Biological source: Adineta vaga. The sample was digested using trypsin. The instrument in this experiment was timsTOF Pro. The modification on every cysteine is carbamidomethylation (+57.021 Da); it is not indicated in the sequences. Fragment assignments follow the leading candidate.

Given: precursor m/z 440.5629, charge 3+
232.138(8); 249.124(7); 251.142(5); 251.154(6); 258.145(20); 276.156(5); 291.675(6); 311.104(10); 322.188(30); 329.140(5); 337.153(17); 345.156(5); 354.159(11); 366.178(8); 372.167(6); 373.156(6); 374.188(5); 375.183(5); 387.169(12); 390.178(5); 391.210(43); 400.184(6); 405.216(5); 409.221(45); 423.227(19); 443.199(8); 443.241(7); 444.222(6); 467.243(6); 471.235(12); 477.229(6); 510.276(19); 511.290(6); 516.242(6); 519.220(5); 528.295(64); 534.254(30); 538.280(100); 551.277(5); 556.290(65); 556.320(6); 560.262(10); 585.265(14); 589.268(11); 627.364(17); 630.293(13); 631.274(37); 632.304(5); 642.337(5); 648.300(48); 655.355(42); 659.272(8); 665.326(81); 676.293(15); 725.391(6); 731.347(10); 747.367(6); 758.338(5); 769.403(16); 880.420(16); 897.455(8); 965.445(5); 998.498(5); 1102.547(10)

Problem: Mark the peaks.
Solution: 258.145 (y2-18) | 276.156 (y2) | 322.188 (b3) | 354.159 (int. HSF-18) | 372.167 (int. HSF) | 374.188 (y6-17^2) | 390.178 (int. NQF) | 391.210 (b4-18) | 405.216 (y3-18) | 409.221 (b4) | 423.227 (y3) | 471.235 (int. HSFV) | 519.220 (int. NQFE) | 528.295 (a5) | 534.254 (y4-17) | 538.280 (b5-18) | 551.277 (y4) | 556.290 (b5) | 627.364 (a6) | 648.300 (y5-17) | 655.355 (b6) | 665.326 (y5) | 747.367 (y6-17) | 769.403 (b7) | 897.455 (b8) | 998.498 (y8)

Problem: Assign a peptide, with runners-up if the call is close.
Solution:
  ALHSFVNQFEK - 99%

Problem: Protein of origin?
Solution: ubiquitinyl hydrolase 1 (XAT740_LOCUS56546, A0A816FCL4, Adineta ricciae), residues 383 to 393 (other genes whose proteins hold it: 4).

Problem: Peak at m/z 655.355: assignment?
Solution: The peak at m/z 655.355 is assigned to b6, which represents the first 6 residues (ALHSFV), charge 1+.

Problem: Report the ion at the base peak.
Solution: The peak at m/z 538.280 comes from b5-18, that is, the first 5 residues (ALHSF), charge 1+ after loss of water.

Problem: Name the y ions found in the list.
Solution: y2, y3, y4, y5 and y8.